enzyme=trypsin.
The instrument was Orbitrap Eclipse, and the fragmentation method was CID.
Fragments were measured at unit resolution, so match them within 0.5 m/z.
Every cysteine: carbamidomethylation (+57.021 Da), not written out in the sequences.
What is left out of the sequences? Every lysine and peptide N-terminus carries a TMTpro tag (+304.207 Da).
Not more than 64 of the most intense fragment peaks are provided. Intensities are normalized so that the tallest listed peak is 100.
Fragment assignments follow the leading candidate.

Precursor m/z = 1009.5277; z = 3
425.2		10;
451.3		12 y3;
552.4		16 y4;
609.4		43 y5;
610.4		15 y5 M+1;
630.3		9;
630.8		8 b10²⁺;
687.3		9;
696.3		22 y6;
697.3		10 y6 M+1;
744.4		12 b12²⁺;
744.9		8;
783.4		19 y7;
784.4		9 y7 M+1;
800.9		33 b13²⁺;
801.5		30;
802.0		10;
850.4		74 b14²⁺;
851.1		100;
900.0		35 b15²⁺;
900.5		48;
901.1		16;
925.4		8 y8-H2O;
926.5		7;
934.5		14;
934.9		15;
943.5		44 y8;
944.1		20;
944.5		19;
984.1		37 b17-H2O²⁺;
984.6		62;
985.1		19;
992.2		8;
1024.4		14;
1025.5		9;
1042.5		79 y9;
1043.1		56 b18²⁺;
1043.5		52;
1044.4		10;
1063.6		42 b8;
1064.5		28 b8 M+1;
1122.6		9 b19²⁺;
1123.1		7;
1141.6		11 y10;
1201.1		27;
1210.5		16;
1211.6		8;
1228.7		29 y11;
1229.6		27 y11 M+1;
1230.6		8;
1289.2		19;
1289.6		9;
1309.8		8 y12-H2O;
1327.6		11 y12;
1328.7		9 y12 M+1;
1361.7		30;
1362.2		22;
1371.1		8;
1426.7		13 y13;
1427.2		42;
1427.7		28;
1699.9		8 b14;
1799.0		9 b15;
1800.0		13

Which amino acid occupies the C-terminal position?
R = arginine.

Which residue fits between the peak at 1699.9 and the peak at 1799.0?
The peaks are 99.1 apart, matching valine (V) with residue mass 99.1.

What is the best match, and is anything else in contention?
EAVADDGTPVLDLVVSVVCSSGTYIR, 0.99

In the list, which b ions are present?
b8, b10, b12, b13, b14, b15, b18 and b19.

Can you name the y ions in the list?
y3, y4, y5, y6, y7, y8, y9, y10, y11, y12 and y13.

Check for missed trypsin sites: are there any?
No site was missed.